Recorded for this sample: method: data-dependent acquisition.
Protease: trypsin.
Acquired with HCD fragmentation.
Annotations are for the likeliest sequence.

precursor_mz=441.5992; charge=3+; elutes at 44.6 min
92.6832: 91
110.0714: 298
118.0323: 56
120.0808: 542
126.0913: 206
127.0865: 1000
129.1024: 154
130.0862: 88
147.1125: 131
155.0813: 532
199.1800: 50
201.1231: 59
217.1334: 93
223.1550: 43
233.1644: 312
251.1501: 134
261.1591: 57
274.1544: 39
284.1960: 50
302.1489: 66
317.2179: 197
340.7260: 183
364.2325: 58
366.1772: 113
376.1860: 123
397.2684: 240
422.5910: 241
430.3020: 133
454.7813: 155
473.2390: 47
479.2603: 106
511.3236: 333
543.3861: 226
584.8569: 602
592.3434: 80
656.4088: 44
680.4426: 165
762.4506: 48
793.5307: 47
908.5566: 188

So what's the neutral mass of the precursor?
Mass (neutral) 1321.776 Da, computed as (m/z − 1.00728) × 3.

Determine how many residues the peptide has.
Number of residues: 11.

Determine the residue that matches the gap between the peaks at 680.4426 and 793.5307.
The gap is 113.0881, which matches leucine or isoleucine (L/I), residue mass 113.0841.

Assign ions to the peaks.
110.07 = H immonium, 120.08 = F immonium, 126.09 = K(ac)-NH3 immonium, 127.09 = a(2), 129.10 = y(1)-H2O, 130.09 = y(1)-NH3, 147.11 = y(1), 155.08 = b(2), 223.16 = internal LH-CO, 233.16 = internal FI-CO, 251.15 = internal LH, 261.16 = internal FI, 274.15 = a(3), 284.20 = internal LK[Acetyl], 302.15 = b(3), 317.22 = y(2), 340.73 = y(5)²⁺, 364.23 = internal LHL, 366.18 = internal DLH, 376.19 = internal FID, 397.27 = y(6)²⁺, 422.59 = y(10)³⁺, 430.30 = y(3), 454.78 = y(7)²⁺, 473.24 = internal PFID, 479.26 = internal IDLH, 511.32 = y(8)²⁺, 543.39 = y(4), 584.86 = y(9)²⁺, 680.44 = y(5), 793.53 = y(6), 908.56 = y(7)

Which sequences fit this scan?
GPFIDLHLLK[Acetyl]K
How sure: highly likely, 90%
Other possibilities: n/a